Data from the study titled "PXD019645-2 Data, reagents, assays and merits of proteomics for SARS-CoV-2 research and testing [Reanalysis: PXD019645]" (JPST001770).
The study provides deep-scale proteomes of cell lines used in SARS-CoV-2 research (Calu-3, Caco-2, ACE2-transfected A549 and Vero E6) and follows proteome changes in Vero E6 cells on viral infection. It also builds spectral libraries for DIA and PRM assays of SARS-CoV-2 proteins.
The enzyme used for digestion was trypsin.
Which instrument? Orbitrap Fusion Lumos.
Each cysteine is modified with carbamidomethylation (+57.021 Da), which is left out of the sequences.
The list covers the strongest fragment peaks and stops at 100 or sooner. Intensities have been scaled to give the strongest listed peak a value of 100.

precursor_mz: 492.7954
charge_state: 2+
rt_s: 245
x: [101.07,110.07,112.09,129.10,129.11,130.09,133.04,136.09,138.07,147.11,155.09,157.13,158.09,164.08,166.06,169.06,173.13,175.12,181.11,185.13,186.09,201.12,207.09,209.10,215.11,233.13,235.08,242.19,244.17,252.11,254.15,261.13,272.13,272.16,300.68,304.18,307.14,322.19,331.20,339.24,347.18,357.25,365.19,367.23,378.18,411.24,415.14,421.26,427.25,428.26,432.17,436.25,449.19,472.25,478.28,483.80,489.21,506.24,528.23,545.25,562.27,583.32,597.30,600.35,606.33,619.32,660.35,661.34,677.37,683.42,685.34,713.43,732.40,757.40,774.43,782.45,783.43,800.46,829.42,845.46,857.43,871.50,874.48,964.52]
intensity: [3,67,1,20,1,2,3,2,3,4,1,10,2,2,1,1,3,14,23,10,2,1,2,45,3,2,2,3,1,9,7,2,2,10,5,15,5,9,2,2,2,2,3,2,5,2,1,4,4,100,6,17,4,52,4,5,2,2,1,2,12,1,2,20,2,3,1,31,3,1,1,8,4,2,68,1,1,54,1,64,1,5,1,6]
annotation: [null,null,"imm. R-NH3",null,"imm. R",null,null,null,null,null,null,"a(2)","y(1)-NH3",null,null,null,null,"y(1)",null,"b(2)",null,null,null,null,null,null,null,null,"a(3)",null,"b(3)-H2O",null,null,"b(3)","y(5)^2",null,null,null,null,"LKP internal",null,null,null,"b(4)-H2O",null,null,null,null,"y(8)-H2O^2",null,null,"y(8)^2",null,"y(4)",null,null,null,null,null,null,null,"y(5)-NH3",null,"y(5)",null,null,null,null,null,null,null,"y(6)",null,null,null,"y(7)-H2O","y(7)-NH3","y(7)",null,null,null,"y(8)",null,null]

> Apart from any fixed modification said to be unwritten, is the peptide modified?
No modifications to list.

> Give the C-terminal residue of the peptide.
R = arginine.

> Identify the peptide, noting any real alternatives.
LASLKPAER (99%)

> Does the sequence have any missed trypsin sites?
No site was missed.

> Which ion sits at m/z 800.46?
The signal at m/z 800.46 is annotated y(7): the last 7 residues (SLKPAER), charge 1+.

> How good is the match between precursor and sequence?
-0.1 ppm, based on a calculated m/z of 492.7955.